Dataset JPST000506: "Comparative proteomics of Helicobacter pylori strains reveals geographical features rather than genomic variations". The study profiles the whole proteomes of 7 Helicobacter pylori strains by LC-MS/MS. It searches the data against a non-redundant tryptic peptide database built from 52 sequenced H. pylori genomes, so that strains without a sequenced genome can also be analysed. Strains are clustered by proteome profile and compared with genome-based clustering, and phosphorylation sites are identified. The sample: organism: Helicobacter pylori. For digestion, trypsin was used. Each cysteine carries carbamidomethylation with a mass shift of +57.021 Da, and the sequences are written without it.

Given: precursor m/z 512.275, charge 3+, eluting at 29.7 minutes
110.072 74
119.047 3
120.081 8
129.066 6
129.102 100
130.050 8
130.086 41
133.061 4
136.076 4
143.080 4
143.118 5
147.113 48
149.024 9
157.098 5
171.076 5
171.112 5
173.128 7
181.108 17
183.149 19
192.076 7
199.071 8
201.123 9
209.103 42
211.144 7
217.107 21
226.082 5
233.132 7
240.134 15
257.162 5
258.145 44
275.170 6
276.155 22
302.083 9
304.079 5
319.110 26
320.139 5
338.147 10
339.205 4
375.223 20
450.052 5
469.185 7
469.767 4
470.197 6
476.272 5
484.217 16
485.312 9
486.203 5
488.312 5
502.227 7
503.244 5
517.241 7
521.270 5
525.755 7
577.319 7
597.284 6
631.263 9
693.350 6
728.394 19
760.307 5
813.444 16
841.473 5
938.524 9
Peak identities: y1 147.113, y2 275.170, y4 485.312, y6 728.394, y7 841.473, y8 938.524, y8++ 469.767, b2 209.103, b3 338.147, b4 469.185, b5 597.284, b9++ 525.755, y1-H2O 129.102, y1-NH3 130.086, y2-H2O 257.162, y2-NH3 258.145, b3-H2O 320.139, b9-NH3++ 517.241, a2 181.108, internal-PL-CO 183.149, internal-PL 211.144, internal-PIQ 339.205, imm(H) 110.072
Top hit: HAEMKPLENPIQK [0.99]
Modified residues: none
Formula: C67H111N19O20S
Share of listed intensity explained: 60%
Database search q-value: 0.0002
Precursor neutral mass: 1533.803 Da
Residues whose order the peaks leave open: H1-A2, E8-N9, P10-I11